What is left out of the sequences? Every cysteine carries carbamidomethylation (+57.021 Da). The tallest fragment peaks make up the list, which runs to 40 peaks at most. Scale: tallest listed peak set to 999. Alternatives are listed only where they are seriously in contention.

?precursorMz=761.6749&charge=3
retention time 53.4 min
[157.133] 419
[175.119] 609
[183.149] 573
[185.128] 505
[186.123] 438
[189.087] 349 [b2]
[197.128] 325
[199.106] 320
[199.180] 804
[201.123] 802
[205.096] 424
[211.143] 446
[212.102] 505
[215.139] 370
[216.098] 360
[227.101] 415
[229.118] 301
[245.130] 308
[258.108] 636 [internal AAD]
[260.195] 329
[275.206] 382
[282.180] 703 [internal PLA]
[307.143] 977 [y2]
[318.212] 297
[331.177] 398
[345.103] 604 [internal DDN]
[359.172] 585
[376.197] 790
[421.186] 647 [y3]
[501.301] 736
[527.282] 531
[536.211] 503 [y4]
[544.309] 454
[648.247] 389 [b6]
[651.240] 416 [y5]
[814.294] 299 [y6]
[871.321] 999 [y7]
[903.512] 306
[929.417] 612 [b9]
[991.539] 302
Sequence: TSDSQEPLAIAADIGYDDNCK
Estimated confidence: 90%
Modified residues: only the fixed ones
Calculated mass: 2282.0009 Da
Precursor error: +0.9 ppm
Cleavages seen: 9 of 20
Measured neutral mass: 2282.003 Da
Order taken from the database: T1-S2, D3-E6, P7-A9, I10-I14, C20-K21

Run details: Protein digestion was performed with trypsin. Spectra were acquired by HCD fragmentation.